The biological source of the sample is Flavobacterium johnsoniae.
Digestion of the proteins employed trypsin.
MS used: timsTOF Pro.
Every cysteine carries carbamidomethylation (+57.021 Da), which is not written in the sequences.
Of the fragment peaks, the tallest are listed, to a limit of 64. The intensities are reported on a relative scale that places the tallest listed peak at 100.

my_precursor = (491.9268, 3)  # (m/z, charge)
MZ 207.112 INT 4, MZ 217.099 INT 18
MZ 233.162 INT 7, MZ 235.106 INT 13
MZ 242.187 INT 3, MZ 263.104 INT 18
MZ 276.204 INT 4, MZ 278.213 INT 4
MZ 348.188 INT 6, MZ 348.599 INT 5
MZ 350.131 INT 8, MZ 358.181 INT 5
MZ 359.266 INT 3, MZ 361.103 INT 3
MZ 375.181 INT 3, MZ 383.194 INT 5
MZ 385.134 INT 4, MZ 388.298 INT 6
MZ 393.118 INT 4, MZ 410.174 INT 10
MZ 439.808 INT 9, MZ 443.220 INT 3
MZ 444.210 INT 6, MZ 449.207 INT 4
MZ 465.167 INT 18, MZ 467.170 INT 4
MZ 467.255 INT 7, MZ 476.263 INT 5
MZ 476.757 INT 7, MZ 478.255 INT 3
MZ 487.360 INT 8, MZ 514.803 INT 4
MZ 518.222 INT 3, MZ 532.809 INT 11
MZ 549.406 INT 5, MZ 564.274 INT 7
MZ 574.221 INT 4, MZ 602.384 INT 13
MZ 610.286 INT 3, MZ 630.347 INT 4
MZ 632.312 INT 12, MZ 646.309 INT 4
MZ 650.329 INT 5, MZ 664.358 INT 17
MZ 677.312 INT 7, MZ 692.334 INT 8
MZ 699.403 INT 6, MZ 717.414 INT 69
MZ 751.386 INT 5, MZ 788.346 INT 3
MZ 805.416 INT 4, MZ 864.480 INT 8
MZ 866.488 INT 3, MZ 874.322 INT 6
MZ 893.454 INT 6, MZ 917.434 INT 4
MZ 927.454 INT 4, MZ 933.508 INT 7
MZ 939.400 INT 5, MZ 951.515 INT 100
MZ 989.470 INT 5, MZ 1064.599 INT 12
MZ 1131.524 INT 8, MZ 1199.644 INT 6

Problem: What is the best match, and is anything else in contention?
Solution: FDFISFDDVLKK [secure, 99%]

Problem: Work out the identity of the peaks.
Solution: y8 at 951.515; y6 at 717.414; b2 at 263.104; y5 at 602.384; a2 at 235.106; y9 at 1064.599; y9^2+ at 532.809; b3 at 410.174; y7 at 864.480; y4 at 487.360; y8-H2O^2+ at 467.255; y8-H2O at 933.508; y3 at 388.298; y6-H2O at 699.403; y8^2+ at 476.263; internal-LK at 242.187; b5 at 610.286

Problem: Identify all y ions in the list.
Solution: y3, y4, y5, y6, y7, y8 and y9.